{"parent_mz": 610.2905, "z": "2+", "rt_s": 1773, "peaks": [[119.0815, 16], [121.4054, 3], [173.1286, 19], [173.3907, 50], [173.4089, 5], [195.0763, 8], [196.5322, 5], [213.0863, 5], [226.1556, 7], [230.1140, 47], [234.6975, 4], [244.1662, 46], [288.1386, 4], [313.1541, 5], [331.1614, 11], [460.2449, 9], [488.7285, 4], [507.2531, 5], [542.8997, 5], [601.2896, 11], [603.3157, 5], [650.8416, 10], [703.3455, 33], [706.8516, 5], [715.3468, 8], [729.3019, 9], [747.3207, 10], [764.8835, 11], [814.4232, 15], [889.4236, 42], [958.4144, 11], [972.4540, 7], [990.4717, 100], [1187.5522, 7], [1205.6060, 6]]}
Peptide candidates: {"TQTWGWTDPK": "99%"}
PTMs: none | Calculated mass: 1218.5669 Da | Error: -0.4 ppm | Explained intensity: 61% | Protein: Multidrug resistance protein Stp (stp1, A0A0D8FU50) | Protein positions: 226-235 | Taxon: Ferrimicrobium acidiphilum | Order not shown by the fragments: T1-Q2, G5-W6, T7-D8, P9-K10
Identified fragments:
  244.1662 y2
  460.2449 y4
  703.3455 y6
  889.4236 y7
  990.4717 y8
  230.1140 b2
  331.1614 b3
  226.1556 y2-H2O
  972.4540 y8-H2O
  213.0863 b2-NH3
  313.1541 b3-H2O
  958.4144 b8-H2O
  601.2896 prec-H2O++

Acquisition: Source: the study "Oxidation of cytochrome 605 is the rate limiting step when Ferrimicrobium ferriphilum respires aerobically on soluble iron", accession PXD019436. Sample from Ferrimicrobium acidiphilum DSM 19497. Sample conditions: run type: fraction series; strain: DSM 19497; material: cells; fraction: basic reverse phase fraction 08. The proteins were cleaved with trypsin. The mass spectrometer used was Orbitrap Fusion, with HCD as the fragmentation method.